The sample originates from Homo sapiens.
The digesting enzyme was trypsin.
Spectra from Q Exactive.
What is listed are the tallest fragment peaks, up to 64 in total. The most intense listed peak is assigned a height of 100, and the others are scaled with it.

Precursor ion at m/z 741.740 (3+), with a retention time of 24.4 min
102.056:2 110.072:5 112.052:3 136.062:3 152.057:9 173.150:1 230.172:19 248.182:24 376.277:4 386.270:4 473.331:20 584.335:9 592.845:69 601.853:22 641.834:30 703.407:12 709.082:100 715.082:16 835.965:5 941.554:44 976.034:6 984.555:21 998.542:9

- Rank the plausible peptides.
  [TMT6plex]-RS[Phospho]EQK[TMT6plex]DPLEEPK[TMT6plex]
Posterior probability: 99%

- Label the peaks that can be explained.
  376.277: y_1; 473.331: y_2; 941.554: y_6; 386.270: b_1; 641.834: b_6++; 584.335: b_3-H3PO4; 592.845: b_6-H3PO4++; 709.082: p-H3PO4+++; 102.056: imm(E); 230.172: intact tag

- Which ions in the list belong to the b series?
  b1 and b6.

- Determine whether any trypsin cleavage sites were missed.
  2 left uncut: after R1 and K5.

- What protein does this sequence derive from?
  Ubiquitin carboxyl-terminal hydrolase 42 (USP42, Q9H9J4), residues 1180 to 1191.